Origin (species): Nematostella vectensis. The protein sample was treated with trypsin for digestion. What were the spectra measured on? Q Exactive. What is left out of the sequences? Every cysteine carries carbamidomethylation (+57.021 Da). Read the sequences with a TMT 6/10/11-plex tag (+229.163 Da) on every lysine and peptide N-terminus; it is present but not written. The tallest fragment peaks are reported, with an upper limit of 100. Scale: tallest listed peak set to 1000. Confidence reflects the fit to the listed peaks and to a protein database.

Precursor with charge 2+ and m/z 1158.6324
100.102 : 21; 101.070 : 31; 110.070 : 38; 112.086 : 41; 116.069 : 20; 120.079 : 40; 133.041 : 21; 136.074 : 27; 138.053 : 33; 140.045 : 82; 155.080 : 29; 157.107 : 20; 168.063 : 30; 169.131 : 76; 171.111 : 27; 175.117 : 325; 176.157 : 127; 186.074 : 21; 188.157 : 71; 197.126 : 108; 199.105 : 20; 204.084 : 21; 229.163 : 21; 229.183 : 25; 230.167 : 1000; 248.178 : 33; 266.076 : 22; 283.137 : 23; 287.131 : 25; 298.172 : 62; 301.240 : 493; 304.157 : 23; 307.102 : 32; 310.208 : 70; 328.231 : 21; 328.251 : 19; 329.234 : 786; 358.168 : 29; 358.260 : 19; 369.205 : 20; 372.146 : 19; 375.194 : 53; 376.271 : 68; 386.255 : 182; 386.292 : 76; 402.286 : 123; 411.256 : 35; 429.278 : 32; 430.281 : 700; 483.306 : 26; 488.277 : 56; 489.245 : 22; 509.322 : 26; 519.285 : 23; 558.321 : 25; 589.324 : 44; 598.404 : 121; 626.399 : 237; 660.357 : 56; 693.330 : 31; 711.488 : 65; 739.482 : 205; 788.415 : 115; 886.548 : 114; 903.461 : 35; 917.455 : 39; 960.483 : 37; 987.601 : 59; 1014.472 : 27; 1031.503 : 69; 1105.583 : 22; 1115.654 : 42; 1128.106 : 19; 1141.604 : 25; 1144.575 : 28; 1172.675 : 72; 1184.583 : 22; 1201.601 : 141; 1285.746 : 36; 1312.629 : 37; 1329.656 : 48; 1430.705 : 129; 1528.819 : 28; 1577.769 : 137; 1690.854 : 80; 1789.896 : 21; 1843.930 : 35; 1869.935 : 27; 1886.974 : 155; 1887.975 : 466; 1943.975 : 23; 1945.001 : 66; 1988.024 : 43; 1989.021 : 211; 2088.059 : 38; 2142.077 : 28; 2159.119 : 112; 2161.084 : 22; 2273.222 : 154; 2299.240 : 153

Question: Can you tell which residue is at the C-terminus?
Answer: Arginine, R.

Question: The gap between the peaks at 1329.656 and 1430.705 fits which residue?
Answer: The gap is 101.049, which matches threonine (T), residue mass 101.048.

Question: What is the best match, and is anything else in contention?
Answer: VTPVLFTQGINEQATLAER - near certain

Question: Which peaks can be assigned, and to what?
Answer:
- y1+, 175.117
- y2+, 304.157
- y3+, 375.194
- y4+, 488.277
- y5+, 589.324
- y6+, 660.357
- y7+, 788.415
- y8+, 917.455
- y9+, 1031.503
- y10+, 1144.575
- y11+, 1201.601
- y12+, 1329.656
- y13+, 1430.705
- y14+, 1577.769
- y15+, 1690.854
- y17+, 1886.974
- y18+, 1988.024
- b1+, 329.234
- b2+, 430.281
- b4+, 626.399
- b5+, 739.482
- b6+, 886.548
- b7+, 987.601
- b8+, 1115.654
- b9+, 1172.675
- b10+, 1285.746
- y1-H2O+, 157.107
- y2-NH3+, 287.131
- y3-NH3+, 358.168
- y9-NH3+, 1014.472
- y11-NH3+, 1184.583
- y12-NH3+, 1312.629
- y17-NH3+, 1869.935
- b3-H2O+, 509.322
- a1+, 301.240
- a2+, 402.286
- a4+, 598.404
- a5+, 711.488
- int PV-CO, 169.131
- int GI, 171.111
- int PV, 197.126
- int TP, 199.105
- int TPV, 298.172
- int PVL, 310.208
- int NEQ, 372.146
- int TPVL, 411.256
- int PVLFT, 558.321
- Imm-Q, 101.070
- Imm-R-NH3, 112.086
- Imm-F, 120.079
- intact tag, 230.167